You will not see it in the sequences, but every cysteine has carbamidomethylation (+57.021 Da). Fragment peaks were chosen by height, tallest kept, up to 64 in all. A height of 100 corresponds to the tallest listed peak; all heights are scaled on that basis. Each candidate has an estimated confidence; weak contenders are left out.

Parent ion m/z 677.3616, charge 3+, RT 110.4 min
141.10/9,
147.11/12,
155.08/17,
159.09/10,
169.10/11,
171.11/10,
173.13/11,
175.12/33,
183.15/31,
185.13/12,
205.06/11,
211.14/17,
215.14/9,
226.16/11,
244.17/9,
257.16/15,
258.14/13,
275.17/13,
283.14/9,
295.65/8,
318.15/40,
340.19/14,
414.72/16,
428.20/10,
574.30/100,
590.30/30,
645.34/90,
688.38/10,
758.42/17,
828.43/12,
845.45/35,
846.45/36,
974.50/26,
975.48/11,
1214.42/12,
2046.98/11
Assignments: y1 +K (147.11), y2 +Q (275.17), y5 +PAM (574.30), y6 +A (645.34), y7 +I (758.42), y8 +S (845.45), y9 +E (974.50), b2 +M(ox)G (205.06), b3 +I (318.15), b7 (688.38), b9 +TG (846.45), y2-H2O (257.16), y2-NH3 (258.14), y8-NH3 2+ (414.72), b9-H2O (828.43), internal AP-CO (141.10), internal GP (155.08), internal AP (169.10), internal GI (171.11), internal PL-CO (183.15), internal IA (185.13), internal PL (211.14), internal LT (215.14), internal PLE (340.19), internal PAMQ (428.20)
ID: M(ox)GISLGLTGPLESIAPAMQK
Estimated probability: 0.99
Mass error: +2.1 ppm
Share of listed intensity explained: 79%
Bond coverage: 11 of 19
Protein's organism: Paracoccus denitrificans
Measured neutral mass: 2029.063 Da
Residues whose order the peaks leave open: M1-G2, S4-L7, T8-G9, P10-L11, P16-M18

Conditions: This one is from Paracoccus denitrificans PD1222. The sample: strain: PD1222; material: cells; time: mid-exponential phase; extract: SDS lysate, tryptic peptides (SP3). Digested with trypsin. Mass spectrometer: Q Exactive.